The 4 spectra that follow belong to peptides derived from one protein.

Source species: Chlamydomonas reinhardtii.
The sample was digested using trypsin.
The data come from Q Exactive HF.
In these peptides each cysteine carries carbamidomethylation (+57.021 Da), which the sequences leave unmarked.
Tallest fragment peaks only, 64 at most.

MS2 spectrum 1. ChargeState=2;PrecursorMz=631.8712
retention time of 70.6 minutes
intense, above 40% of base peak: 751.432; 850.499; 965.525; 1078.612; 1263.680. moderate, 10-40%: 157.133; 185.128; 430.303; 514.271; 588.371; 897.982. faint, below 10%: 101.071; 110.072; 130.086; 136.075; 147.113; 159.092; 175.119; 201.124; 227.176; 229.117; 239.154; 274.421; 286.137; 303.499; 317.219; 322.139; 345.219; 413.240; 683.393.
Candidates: {"ALLDVYGTLGIK": 0.99}
Peak identities: 130.09 = y1-17, 136.08 = Y immonium, 147.11 = y1, 157.13 = a2, 185.13 = b2, 201.12 = internal-LD-28, 227.18 = internal-LL, 229.12 = internal-LD, 317.22 = y3, 322.14 = internal-YGT, 413.24 = b4, 430.30 = y4, 588.37 = y6, 751.43 = y7, 850.50 = y8, 965.53 = y9, 1078.61 = y10

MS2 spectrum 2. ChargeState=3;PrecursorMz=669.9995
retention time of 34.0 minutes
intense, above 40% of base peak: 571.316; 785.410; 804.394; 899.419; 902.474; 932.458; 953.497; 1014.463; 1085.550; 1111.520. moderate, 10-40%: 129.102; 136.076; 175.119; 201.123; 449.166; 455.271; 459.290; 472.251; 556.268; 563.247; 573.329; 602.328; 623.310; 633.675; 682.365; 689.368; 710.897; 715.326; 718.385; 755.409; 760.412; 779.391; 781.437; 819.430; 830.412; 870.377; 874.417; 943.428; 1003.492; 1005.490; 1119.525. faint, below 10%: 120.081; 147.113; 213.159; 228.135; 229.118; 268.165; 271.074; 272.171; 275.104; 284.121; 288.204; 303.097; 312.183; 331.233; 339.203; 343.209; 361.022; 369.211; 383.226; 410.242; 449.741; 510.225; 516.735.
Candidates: {"RANLYADAGADATFVEAPR": 0.99}
Peak identities: 120.08 = F immonium, 136.08 = Y immonium, 175.12 = y1, 272.17 = y2, 343.21 = y3, 455.27 = b4, 472.25 = y4, 556.27 = y16(3+), 571.32 = y5, 689.37 = b6, 718.39 = y6, 804.39 = b7, 819.43 = y7, 932.46 = b9, 1003.49 = b10, 1005.49 = y9

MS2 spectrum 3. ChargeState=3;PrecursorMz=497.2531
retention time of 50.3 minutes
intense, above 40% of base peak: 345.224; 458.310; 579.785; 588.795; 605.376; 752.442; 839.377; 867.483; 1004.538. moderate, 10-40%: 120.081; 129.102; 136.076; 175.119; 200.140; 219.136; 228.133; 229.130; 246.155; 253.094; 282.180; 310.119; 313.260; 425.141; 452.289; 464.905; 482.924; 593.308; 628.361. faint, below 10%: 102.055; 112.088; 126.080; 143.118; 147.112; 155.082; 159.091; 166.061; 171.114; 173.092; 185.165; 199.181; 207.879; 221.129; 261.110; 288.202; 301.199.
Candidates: {"EAIGDHDFFLVAR": 0.99}
Peak identities: 102.06 = a1, 112.09 = R-17 immonium, 120.08 = F immonium, 143.12 = internal-IG-28, 171.11 = internal-IG, 173.09 = a2, 175.12 = y1, 229.13 = y2-17, 246.16 = y2, 253.09 = internal-DH, 345.22 = y3, 425.14 = internal-GDHD, 458.31 = y4, 579.79 = y10-18(2+), 588.80 = y10(2+), 605.38 = y5, 752.44 = y6, 867.48 = y7, 1004.54 = y8

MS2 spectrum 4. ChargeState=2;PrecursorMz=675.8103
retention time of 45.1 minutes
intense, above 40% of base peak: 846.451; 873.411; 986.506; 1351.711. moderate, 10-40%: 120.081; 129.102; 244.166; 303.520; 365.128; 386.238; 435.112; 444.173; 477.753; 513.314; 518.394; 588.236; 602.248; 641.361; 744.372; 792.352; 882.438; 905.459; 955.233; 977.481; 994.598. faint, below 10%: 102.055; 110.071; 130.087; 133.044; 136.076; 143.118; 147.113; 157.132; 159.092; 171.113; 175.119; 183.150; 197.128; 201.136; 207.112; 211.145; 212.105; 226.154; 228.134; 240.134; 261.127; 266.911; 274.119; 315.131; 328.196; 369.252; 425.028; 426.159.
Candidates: {"GCFLEDQAWPK": 0.99}
Peak identities: 102.06 = E immonium, 120.08 = F immonium, 129.10 = y1-18, 130.09 = y1-17, 133.04 = C(cam) immonium, 147.11 = y1, 159.09 = W immonium, 226.15 = y2-18, 244.17 = y2, 315.13 = internal-DQA, 365.13 = b3, 444.17 = internal-EDQA, 744.37 = y6, 873.41 = y7

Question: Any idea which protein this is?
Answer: Uncharacterized protein (CHLRE_03g200250v5, A8IXQ5).

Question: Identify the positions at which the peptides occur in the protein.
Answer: GCFLEDQAWPK (144-154), EAIGDHDFFLVAR (179-191), RANLYADAGADATFVEAPR (209-227), ALLDVYGTLGIK (282-293).

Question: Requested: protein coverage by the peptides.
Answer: A total of 55 of 346 residues (16%).